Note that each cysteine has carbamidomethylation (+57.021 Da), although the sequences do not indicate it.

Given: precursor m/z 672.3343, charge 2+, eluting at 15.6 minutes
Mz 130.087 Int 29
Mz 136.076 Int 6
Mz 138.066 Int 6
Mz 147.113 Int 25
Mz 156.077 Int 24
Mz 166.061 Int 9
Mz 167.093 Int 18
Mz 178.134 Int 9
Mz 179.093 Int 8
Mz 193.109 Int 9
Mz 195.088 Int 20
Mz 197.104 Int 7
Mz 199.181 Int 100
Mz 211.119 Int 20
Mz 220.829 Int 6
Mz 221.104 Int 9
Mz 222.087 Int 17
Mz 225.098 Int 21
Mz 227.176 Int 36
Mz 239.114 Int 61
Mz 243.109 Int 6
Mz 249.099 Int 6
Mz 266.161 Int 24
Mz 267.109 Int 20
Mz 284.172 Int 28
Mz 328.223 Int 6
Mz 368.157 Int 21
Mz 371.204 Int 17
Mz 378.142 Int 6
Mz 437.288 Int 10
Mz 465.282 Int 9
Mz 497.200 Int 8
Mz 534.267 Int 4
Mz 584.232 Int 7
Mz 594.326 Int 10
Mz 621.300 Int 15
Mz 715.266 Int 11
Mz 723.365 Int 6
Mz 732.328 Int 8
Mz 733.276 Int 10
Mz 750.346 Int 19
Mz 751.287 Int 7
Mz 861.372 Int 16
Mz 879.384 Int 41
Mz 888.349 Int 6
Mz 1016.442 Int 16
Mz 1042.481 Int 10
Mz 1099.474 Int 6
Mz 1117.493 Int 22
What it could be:
  LITHEESYSHK - confident
Modified residues: none | Formula: C59H90N16O20 | Calculated monoisotopic mass: 1342.6517 Da | Precursor mass error: +1.7 ppm | Share of listed intensity explained: 78% | Source protein: Complement factor H (CFH, F7E3H8) | Residues the ladder does not order: none
Interpreted peaks:
Mz 130.087 Int 29 (y1-NH3)
Mz 136.076 Int 6 (imm Y)
Mz 138.066 Int 6 (?)
Mz 147.113 Int 25 (y1)
Mz 156.077 Int 24 (?)
Mz 166.061 Int 9 (?)
Mz 167.093 Int 18 (?)
Mz 178.134 Int 9 (?)
Mz 179.093 Int 8 (?)
Mz 193.109 Int 9 (?)
Mz 195.088 Int 20 (?)
Mz 197.104 Int 7 (internal-SH-CO)
Mz 199.181 Int 100 (a2)
Mz 211.119 Int 20 (internal-TH-CO)
Mz 220.829 Int 6 (?)
Mz 221.104 Int 9 (internal-TH-H2O)
Mz 222.087 Int 17 (?)
Mz 225.098 Int 21 (internal-SH)
Mz 227.176 Int 36 (b2)
Mz 239.114 Int 61 (internal-TH)
Mz 243.109 Int 6 (?)
Mz 249.099 Int 6 (internal-HE-H2O)
Mz 266.161 Int 24 (y2-H2O)
Mz 267.109 Int 20 (internal-HE)
Mz 284.172 Int 28 (y2)
Mz 328.223 Int 6 (b3)
Mz 368.157 Int 21 (internal-THE)
Mz 371.204 Int 17 (y3)
Mz 378.142 Int 6 (?)
Mz 437.288 Int 10 (a4)
Mz 465.282 Int 9 (b4)
Mz 497.200 Int 8 (internal-THEE)
Mz 534.267 Int 4 (y4)
Mz 584.232 Int 7 (?)
Mz 594.326 Int 10 (b5)
Mz 621.300 Int 15 (y5)
Mz 715.266 Int 11 (?)
Mz 723.365 Int 6 (b6)
Mz 732.328 Int 8 (y6-H2O)
Mz 733.276 Int 10 (?)
Mz 750.346 Int 19 (y6)
Mz 751.287 Int 7 (?)
Mz 861.372 Int 16 (y7-H2O)
Mz 879.384 Int 41 (y7)
Mz 888.349 Int 6 (?)
Mz 1016.442 Int 16 (y8)
Mz 1042.481 Int 10 (b9-H2O)
Mz 1099.474 Int 6 (y9-H2O)
Mz 1117.493 Int 22 (y9)

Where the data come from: Species sampled: Equus caballus. The study profiles the equine synovial fluid proteome to find protein markers that separate septic from non-septic joint disease, and osteoarthritis from osteochondrosis. Synovial fluid from clinically diagnosed horses and from healthy abattoir joints was compared by label-free quantitative proteomics. The runs here cover the healthy, osteoarthritis and osteochondrosis groups. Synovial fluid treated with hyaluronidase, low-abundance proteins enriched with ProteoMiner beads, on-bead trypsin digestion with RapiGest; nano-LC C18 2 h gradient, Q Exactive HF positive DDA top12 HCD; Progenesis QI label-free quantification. Conditions of this sample: material: synovial fluid; health: osteochondrosis; extract: ProteoMiner low-abundance protein enrichment, on-bead tryptic digest. The proteins had been digested by trypsin.